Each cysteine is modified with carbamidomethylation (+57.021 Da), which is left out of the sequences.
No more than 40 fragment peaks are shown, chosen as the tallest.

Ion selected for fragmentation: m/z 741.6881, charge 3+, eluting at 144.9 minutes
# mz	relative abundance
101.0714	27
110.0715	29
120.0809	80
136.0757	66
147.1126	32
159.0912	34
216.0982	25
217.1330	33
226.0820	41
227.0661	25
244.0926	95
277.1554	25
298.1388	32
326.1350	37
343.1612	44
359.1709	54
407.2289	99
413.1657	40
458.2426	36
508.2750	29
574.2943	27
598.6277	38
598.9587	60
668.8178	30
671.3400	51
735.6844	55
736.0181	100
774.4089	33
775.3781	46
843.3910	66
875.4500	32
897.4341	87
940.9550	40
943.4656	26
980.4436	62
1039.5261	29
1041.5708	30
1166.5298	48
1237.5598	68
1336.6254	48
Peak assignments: a1 (101.0714), Imm-H (110.0715), Imm-F (120.0809), Imm-Y (136.0757), y1 (147.1126), Imm-W (159.0912), a2 (216.0982), b2-H2O (226.0820), b2-NH3 (227.0661), b2 (244.0926), b3-NH3 (326.1350), b3 (343.1612), internal PFN (359.1709), y3 (407.2289), b4-NH3 (413.1657), internal PFNV (458.2426), y4 (508.2750), y11++ (668.8178), y5 (671.3400), precursor-H2O+++ (735.6844), precursor-NH3+++ (736.0181), y13++ (775.3781), y7 (843.3910), y15++ (897.4341), y16++ (940.9550), y8 (980.4436), b10-H2O (1039.5261), y9 (1166.5298), y10 (1237.5598), y11 (1336.6254)
Leading candidate: QDVSPFNVVAWHGN[Deamidated]YTPYK (prob. 99%)
PTMs: deamidation on N14 | Precursor mass error: -0.4 ppm | Backbone bonds with an ion: 13 of 18 | From protein: Homogentisate 1,2-dioxygenase (HGD, Q93099) | Protein positions: 258-276

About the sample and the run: The material is from Homo sapiens. Digestion: trypsin. The method of fragmentation was HCD.